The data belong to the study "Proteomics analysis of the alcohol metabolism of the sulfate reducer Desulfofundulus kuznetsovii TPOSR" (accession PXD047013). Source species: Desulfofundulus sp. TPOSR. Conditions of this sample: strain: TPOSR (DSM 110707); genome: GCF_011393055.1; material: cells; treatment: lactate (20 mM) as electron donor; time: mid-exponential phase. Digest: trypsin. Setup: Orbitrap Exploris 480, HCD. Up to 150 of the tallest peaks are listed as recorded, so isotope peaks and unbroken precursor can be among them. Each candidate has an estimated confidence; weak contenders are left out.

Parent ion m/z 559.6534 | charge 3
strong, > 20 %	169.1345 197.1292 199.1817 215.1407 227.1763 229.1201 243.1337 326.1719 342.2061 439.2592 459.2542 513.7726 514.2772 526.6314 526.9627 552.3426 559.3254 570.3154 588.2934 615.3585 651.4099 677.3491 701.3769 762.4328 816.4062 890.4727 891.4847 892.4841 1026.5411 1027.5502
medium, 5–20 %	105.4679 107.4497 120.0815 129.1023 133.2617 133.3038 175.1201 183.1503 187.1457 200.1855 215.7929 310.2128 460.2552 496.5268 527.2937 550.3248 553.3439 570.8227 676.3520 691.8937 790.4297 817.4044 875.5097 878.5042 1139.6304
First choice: VPVEILPIDLEHFR
Match confidence: very high
Mods: none | Calculated mass: 1675.9297 Da | Precursor mass error: +5.1 ppm | From protein: DUF1638 domain-containing protein (SAMN02745219_01781, A0A1M6GPN2) | Neutral mass: 1675.938 Da | Residues the ladder does not order: V3-I5, P7-I8, H12-F13
Explained peaks: 120.0815 (imm F); 169.1345 (a2); 175.1201 (y1); 197.1292 (b2); 199.1817 (internal IL-CO); 200.1855 (internal IL-CO M+1); 215.1407 (internal EI-CO); 227.1763 (internal IL); 229.1201 (internal VE); 243.1337 (internal EI); 326.1719 (internal PVE); 342.2061 (internal VEI); 439.2592 (internal PVEI); 459.2542 (y3); 460.2552 (y3 M+1); 513.7726 (y8^2); 514.2772 (y8^2 M+1); 526.6314 (y13^3); 526.9627 (y13^3 M+1); 527.2937 (y13^3 M+2); 552.3426 (internal PVEIL); 553.3439 (internal PVEIL M+1); 570.3154 (y9^2); 588.2934 (y4); 651.4099 (b6); 701.3769 (y5); 816.4062 (y6); 817.4044 (y6 M+1); 1026.5411 (y8); 1027.5502 (y8 M+1); 1139.6304 (y9)